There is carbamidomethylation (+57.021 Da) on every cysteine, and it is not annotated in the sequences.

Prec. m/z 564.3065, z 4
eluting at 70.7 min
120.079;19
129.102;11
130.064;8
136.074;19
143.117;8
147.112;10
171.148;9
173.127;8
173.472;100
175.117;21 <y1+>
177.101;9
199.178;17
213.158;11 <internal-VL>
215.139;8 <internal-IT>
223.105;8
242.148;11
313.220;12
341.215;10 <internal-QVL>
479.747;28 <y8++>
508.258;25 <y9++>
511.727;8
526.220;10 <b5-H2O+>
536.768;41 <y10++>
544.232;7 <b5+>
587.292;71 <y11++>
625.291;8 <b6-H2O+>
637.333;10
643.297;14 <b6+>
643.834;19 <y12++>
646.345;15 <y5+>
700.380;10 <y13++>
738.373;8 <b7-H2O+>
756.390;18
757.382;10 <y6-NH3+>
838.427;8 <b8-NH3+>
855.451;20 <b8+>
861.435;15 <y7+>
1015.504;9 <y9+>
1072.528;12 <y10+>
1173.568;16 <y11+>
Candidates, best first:
1. EGTQQVLVLITGGPSQDEVKR (prob. 0.99)
Elemental formula: C96H164N28O34
Share of listed intensity explained: 58%
Bond coverage: 11 of 20
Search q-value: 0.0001
Organism: Labeo rohita
Measured neutral mass: 2253.197 Da

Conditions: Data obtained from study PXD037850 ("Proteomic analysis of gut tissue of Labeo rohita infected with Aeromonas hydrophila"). Sample: Labeo rohita. Recorded for this sample: material: intestine tissue; treatment: vehicle (PBS injection); time: 48 hours post infection. The proteins had been digested by trypsin. Spectra were recorded on Orbitrap Fusion using HCD fragmentation.